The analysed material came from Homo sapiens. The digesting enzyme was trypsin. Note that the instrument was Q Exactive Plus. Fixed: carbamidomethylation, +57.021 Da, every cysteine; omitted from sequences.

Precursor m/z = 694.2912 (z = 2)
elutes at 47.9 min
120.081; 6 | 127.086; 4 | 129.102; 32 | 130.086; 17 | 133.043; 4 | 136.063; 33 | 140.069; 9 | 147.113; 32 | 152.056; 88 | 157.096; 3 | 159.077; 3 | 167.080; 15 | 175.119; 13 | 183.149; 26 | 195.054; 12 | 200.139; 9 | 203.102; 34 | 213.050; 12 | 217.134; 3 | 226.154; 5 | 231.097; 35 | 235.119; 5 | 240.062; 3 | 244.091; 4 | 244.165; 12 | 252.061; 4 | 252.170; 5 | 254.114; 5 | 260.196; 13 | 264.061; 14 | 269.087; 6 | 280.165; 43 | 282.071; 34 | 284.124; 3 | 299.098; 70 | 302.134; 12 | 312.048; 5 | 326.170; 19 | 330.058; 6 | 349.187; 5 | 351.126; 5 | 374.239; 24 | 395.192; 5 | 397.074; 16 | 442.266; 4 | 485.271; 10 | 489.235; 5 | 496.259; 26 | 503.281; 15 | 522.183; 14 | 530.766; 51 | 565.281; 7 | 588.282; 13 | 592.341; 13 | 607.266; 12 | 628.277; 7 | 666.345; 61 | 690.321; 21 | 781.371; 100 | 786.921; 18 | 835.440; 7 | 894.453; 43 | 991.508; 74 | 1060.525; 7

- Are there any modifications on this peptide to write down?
  Yep: phosphorylation on S3.

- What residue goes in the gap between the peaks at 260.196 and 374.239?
  The distance between the peaks is 114.043, which fits the residue mass of asparagine (N), 114.043.

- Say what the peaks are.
  147.11: y1, 260.20: y2, 374.24: y3, 503.28: y4, 666.35: y5, 781.37: y6, 894.45: y7, 991.51: y8, 496.26: y8^2, 397.07: b3, 129.10: y1-H2O, 130.09: y1-NH3, 485.27: y4-H2O, 1060.53: y9-H3PO4, 530.77: y9-H3PO4^2, 588.28: y10-H3PO4^2, 213.05: b2-NH3, 299.10: b3-H3PO4, 244.09: internal EN, 326.17: internal PLD, 489.24: internal PLDY, 522.18: internal DYEN

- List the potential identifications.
  #1 NDS[+79.9663]PLDYENIK, 99%

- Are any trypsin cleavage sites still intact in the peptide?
  It has none.

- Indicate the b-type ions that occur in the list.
  b3.